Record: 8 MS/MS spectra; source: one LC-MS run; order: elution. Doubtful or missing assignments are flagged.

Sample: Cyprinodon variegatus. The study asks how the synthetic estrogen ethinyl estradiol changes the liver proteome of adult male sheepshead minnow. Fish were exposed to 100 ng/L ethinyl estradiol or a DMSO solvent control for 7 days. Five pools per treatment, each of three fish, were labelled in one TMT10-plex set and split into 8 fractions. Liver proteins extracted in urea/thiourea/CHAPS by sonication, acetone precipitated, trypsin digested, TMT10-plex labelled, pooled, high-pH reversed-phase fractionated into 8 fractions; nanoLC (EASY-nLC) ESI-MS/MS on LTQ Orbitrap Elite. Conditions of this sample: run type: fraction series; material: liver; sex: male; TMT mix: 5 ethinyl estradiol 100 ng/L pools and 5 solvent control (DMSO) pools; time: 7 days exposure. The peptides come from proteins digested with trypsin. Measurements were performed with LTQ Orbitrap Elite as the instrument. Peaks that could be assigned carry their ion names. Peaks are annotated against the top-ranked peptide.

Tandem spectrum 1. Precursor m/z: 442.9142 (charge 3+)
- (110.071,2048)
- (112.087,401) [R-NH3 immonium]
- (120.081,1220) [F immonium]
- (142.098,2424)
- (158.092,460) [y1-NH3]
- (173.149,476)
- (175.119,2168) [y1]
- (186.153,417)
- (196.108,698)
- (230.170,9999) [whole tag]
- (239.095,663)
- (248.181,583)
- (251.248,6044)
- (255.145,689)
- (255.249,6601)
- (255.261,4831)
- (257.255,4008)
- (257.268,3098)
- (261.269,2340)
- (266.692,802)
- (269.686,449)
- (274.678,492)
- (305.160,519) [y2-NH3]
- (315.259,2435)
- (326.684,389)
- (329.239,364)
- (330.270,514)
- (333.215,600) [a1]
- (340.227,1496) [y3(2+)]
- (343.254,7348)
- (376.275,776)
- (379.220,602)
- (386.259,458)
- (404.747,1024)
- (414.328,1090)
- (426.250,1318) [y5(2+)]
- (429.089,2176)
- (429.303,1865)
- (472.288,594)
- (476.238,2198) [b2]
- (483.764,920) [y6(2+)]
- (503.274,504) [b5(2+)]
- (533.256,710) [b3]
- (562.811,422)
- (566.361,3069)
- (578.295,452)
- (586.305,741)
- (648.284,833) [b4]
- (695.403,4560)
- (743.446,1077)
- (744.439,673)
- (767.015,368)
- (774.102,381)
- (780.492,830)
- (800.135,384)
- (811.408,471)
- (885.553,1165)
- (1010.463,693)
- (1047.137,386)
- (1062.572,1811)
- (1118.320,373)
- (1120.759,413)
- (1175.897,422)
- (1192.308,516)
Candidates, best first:
1. (+229.16)-MN(+0.98)GDK(+229.16)FR	fairly confident, 90%

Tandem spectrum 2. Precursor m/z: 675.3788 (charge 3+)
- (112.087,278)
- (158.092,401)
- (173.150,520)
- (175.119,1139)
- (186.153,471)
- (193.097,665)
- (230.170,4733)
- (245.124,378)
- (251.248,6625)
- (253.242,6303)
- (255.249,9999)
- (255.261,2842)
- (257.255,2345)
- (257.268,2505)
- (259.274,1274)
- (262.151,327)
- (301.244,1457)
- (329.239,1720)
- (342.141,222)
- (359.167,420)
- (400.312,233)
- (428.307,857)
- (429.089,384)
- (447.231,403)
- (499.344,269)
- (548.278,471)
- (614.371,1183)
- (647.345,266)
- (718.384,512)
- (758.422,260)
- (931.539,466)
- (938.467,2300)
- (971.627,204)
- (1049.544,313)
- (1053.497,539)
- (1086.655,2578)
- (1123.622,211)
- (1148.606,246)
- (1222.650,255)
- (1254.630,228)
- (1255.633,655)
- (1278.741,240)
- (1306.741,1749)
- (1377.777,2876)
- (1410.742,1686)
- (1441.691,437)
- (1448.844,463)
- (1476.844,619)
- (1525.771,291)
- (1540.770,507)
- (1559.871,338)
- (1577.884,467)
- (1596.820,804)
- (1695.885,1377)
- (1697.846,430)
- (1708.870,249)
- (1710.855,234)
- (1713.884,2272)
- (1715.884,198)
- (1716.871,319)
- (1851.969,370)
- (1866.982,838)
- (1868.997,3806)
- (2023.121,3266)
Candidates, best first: not identified

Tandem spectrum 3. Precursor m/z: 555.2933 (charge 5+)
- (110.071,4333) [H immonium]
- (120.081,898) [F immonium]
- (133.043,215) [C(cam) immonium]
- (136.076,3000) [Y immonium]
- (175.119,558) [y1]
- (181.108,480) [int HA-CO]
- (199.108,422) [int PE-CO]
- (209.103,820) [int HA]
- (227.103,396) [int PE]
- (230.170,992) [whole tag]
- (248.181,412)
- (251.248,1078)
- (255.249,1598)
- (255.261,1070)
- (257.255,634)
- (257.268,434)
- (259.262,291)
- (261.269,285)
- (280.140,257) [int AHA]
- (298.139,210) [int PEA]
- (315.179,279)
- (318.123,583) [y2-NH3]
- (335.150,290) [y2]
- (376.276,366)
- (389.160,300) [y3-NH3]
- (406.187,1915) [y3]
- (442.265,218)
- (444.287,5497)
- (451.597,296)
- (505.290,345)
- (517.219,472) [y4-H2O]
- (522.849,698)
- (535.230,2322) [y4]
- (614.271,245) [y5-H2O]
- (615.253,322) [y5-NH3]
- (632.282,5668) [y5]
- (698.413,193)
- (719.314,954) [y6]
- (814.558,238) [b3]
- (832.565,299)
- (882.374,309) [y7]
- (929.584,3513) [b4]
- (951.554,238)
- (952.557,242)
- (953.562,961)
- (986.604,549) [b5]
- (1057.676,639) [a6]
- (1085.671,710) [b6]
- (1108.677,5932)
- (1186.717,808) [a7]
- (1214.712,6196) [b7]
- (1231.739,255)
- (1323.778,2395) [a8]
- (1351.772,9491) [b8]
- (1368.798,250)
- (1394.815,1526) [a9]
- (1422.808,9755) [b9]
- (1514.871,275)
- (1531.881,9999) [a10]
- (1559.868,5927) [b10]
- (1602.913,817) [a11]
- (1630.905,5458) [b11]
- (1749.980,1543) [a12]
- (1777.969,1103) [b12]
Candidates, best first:
1. (+229.16)-LNK(+229.16)N(+0.98)GVEHAHAFIYSPEAC(+57.02)R	confident, 98%

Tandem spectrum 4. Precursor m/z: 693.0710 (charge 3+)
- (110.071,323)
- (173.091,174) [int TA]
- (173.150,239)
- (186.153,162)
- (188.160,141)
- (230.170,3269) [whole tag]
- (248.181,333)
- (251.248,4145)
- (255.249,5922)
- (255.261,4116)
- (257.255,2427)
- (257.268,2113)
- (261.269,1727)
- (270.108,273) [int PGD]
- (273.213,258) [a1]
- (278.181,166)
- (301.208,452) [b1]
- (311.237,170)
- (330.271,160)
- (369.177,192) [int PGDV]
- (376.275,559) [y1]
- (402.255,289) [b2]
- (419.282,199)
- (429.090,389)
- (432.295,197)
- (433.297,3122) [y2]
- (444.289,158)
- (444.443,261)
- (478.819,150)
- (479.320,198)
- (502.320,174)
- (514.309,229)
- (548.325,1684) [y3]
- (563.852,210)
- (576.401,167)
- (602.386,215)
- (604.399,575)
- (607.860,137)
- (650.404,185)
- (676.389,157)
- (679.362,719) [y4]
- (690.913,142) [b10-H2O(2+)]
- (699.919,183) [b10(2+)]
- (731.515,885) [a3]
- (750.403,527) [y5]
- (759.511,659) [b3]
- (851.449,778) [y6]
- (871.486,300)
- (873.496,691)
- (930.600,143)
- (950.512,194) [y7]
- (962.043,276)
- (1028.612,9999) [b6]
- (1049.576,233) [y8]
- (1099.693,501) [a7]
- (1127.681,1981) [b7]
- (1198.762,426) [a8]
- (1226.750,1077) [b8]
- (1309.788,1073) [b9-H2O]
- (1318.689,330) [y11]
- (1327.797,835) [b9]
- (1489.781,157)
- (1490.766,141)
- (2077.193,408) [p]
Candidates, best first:
1. (+229.16)-ATK(+229.16)PGDVVTAMN(+0.98)GK(+229.16)	confident, 99%

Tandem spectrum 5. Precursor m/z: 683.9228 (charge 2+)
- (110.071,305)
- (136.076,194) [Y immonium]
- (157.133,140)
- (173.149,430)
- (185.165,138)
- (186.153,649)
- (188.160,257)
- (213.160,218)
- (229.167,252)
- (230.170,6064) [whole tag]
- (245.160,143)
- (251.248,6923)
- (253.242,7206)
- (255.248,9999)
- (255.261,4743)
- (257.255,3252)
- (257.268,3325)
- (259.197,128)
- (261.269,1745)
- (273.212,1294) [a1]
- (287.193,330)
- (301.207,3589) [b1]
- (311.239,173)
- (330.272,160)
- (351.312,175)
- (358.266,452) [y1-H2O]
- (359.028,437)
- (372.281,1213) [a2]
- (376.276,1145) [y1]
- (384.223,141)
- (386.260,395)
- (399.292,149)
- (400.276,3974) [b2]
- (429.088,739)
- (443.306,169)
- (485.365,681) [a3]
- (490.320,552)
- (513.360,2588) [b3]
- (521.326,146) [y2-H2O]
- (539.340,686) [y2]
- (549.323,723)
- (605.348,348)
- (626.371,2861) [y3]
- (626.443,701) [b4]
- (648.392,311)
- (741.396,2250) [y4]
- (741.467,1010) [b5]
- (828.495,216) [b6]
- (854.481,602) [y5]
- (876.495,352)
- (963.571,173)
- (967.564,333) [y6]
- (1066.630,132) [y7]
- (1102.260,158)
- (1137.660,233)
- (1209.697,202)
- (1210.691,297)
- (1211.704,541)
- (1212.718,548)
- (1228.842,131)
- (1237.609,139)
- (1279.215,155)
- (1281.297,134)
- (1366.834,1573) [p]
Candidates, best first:
1. (+229.16)-AVIIN(+0.98)SYK(+229.16)	confident, 99%

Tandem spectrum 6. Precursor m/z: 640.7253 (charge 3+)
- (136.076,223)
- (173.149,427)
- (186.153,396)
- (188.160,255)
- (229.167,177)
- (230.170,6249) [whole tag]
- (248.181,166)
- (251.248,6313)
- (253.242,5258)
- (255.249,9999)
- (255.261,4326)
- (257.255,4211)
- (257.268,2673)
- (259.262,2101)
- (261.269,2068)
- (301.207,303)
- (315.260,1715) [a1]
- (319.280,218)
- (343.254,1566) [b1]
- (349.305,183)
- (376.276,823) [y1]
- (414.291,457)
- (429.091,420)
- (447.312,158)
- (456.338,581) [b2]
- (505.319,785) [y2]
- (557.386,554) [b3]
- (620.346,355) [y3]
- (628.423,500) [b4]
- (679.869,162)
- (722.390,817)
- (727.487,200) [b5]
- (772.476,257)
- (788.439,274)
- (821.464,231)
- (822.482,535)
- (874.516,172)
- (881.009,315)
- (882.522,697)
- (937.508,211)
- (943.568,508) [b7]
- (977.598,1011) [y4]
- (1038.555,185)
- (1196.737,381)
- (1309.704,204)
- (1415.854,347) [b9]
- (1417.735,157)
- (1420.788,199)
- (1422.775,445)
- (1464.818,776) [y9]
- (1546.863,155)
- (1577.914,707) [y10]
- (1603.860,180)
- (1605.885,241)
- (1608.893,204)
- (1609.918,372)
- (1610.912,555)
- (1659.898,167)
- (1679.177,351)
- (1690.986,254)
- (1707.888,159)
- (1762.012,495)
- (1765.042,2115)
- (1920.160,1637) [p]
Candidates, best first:
1. (+229.16)-ILTAVTDK(+229.16)DEK(+229.16)	confident, 99%

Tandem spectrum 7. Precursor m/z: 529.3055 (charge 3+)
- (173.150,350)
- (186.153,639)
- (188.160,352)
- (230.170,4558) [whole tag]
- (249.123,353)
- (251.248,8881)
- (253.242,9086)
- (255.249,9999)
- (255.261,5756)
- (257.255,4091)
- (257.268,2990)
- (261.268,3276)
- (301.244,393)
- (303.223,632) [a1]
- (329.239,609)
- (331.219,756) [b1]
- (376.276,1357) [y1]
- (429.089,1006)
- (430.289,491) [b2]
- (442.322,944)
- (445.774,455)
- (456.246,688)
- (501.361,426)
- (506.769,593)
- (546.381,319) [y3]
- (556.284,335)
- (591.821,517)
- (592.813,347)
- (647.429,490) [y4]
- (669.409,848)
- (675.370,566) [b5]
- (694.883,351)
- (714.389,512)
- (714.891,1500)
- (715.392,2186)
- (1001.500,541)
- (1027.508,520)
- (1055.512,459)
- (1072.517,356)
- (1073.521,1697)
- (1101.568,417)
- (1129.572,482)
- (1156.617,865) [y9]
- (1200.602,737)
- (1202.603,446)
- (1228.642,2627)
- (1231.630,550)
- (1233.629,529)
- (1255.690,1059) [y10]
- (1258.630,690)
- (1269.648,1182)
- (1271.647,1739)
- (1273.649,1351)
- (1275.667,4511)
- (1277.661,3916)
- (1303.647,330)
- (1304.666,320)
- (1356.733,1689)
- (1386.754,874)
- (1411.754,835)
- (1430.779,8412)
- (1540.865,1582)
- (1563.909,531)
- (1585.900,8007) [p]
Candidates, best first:
1. (+229.16)-TVMGGLETAVK(+229.16) and a sodium ion in place of a proton (+21.982 Da), position not fixed by the fragments	tentative, 40%

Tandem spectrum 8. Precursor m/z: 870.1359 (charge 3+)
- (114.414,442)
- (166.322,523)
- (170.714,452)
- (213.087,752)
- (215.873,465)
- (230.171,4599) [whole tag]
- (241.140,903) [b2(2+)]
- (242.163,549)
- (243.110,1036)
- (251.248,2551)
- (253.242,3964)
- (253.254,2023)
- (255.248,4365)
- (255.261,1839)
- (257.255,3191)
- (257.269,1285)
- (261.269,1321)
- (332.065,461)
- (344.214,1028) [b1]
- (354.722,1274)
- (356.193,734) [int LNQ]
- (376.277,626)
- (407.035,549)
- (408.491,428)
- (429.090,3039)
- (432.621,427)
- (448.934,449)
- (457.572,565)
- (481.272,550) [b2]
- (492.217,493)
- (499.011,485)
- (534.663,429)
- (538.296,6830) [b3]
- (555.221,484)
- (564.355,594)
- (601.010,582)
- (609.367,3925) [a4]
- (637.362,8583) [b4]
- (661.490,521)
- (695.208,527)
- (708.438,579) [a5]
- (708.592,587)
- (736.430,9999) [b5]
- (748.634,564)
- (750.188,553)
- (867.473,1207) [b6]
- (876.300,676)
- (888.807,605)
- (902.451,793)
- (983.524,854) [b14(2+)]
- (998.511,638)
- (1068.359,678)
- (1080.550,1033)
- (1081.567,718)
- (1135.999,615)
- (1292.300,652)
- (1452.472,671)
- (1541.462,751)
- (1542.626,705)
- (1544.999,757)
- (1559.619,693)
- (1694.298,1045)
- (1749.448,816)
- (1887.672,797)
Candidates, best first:
1. (+229.16)-NHGVVMPDANK(+229.16)ENTLNQLVG	doubtful, 35%
2. (+229.16)-NHGVVMPDANK(+229.16)ENTINQLVG	doubtful, 35%